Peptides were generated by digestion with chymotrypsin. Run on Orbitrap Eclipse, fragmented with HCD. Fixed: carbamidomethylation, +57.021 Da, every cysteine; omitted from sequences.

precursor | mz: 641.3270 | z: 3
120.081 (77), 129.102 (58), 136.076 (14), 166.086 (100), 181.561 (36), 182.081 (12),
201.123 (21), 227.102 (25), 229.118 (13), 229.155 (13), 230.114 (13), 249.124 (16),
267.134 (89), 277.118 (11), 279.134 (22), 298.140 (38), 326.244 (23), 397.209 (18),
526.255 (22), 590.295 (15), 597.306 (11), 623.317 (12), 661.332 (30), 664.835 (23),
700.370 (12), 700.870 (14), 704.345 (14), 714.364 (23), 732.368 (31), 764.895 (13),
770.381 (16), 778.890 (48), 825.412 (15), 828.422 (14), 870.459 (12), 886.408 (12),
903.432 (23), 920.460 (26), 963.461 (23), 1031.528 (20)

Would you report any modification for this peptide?
No, nothing to report.

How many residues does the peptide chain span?
Peptide length = 18 residues.

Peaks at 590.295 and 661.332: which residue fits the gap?
The observed gap, 71.037, agrees with the residue mass of alanine (A), 71.037.

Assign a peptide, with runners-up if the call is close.
KFENAAAGNKPEAVEVTF [high, 99%]

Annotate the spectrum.
120.081 [F immonium] | 166.086 [y1] | 201.123 [internal-VT] | 227.102 [internal-PE] | 229.118 [internal-VE] | 249.124 [y2-H2O] | 267.134 [y2] | 277.118 [internal-FE] | 298.140 [internal-PEA] | 397.209 [internal-PEAV] | 526.255 [internal-PEAVE] | 590.295 [b5] | 661.332 [b6] | 664.835 [b13++] | 714.364 [b14++] | 732.368 [b7] | 770.381 [b15-NH3++] | 778.890 [b15++] | 828.422 [b16++] | 886.408 [b9-NH3] | 903.432 [b9] | 1031.528 [b10]